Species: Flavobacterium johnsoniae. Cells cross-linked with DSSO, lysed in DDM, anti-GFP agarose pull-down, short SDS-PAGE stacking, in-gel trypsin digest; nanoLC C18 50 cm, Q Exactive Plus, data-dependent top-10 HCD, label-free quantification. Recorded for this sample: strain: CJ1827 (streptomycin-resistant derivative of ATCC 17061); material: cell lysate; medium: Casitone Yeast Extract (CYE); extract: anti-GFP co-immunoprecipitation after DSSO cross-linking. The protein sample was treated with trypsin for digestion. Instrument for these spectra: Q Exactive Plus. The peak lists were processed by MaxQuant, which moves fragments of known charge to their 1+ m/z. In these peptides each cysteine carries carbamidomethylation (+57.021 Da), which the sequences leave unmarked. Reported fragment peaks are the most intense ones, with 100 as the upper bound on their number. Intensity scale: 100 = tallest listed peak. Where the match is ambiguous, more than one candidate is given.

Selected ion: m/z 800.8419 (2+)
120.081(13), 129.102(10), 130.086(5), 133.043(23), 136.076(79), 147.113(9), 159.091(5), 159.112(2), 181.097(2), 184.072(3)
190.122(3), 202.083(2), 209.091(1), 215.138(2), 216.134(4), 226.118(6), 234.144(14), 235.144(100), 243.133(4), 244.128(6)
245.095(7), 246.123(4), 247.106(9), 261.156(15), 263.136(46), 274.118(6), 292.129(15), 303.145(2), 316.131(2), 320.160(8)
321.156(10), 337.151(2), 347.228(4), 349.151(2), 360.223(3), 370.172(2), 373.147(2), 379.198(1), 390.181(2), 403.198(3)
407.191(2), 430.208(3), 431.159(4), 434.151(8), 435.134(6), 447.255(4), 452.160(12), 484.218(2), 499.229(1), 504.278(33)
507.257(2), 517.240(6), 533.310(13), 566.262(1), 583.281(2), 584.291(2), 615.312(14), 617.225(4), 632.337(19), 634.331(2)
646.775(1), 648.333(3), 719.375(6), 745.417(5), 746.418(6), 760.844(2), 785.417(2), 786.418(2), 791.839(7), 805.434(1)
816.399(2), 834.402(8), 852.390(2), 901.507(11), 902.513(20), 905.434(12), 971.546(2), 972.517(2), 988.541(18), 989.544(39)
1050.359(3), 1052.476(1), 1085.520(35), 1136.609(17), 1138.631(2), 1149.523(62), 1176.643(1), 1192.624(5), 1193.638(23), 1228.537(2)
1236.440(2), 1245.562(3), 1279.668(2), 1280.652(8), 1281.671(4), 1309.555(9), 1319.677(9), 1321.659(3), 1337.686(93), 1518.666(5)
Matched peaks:
129.102,y1-18
130.086,y1-17
133.043,imm C(cam)
136.076,imm Y
147.113,y1
159.091,imm W
216.134,y2-18
234.144,y2
274.118,b2-18
292.129,b2
316.131,internal PM(+15.99)A
347.228,y3
431.159,internal PM(+15.99)AD
434.151,b3-18
435.134,b3-17
452.160,b3
533.310,y4
566.262,y10-18(2+)
617.225,internal PM(+15.99)ADAD
646.775,y11-17(2+)
648.333,y5
719.375,y6
791.839,parent-18(2+)
834.402,y7
905.434,y8
1050.359,b9-18
1052.476,y9
1085.520,y10-64
1149.523,y10
1236.440,b10-18
1245.562,y11-64
1309.555,y11
Call: QYCPM(+15.99)ADADWLSK
Match probability: 99%
PTMs: oxidation on M5; Chemical formula: C69H101N17O23S2; Monoisotopic mass: 1599.6698 Da; Matched intensity: 37%; Bond coverage: 11 of 12; Neutral mass: 1599.669 Da